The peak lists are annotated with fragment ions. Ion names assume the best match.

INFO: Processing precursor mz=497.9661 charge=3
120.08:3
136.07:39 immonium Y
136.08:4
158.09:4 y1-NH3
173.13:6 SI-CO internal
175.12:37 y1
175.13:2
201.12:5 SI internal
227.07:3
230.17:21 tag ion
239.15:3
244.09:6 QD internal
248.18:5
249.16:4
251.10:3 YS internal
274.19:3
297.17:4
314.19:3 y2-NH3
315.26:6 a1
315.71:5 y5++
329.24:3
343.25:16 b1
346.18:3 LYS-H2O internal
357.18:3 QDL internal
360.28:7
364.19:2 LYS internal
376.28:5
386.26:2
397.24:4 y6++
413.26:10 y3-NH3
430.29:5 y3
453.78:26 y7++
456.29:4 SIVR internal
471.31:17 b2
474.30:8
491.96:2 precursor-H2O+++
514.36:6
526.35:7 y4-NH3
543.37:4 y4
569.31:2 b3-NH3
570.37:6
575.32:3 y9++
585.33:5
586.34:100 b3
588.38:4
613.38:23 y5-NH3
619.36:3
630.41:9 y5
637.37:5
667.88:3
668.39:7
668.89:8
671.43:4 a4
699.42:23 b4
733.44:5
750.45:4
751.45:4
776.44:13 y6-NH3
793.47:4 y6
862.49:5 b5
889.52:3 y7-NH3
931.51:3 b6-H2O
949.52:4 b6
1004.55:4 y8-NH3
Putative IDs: {"(tmt)-LQDLYSIVRR": "secure"}
Molecular formula: C64[13C]4H115N18[15N]O18
Monoisotopic mass: 1490.8772 Da
Error: -0.5 ppm
Intensity explained: 79%
Bonds covered: 8 of 9
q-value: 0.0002
Species: Homo sapiens
Neutral mass: 1490.876 Da
Residues whose order the peaks leave open: V8-R9

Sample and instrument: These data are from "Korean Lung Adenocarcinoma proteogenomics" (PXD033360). Biological source: Homo sapiens. Peptides were produced with trypsin as the protease. The fragmentation method was HCD, and the measurements were made on Q Exactive.